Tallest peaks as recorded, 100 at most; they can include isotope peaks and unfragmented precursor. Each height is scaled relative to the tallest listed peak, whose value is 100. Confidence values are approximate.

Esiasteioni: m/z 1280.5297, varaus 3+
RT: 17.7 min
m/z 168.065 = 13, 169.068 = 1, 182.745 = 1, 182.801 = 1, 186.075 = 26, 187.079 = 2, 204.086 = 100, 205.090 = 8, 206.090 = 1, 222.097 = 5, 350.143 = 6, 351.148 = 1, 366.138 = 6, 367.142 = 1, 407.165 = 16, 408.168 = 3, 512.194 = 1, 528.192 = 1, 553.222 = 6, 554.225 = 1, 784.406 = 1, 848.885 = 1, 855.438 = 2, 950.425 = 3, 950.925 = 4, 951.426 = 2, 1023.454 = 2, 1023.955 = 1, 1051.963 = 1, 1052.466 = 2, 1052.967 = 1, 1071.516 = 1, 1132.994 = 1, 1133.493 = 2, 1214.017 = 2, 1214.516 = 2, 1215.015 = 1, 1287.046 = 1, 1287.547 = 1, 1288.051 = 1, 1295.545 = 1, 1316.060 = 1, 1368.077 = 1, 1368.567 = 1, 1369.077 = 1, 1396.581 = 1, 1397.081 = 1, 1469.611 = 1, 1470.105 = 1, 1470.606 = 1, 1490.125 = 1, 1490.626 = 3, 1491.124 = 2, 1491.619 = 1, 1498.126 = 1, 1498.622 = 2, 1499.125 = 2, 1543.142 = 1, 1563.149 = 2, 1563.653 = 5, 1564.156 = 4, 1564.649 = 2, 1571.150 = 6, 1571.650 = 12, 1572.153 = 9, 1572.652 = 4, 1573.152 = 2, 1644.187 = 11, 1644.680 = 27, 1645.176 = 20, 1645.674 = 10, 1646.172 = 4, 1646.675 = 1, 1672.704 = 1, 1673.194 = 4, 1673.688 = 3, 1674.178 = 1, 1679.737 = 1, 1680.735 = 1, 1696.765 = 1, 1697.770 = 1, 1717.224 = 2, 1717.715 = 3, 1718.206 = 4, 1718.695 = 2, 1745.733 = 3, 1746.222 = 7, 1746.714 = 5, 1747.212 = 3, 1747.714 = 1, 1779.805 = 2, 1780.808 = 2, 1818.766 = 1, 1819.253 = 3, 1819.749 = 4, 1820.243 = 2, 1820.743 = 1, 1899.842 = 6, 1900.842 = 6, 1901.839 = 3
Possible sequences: unassigned
Observed mass: 3838.567 Da

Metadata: Proteins were proteolysed with trypsin. The fragmentation method was HCD.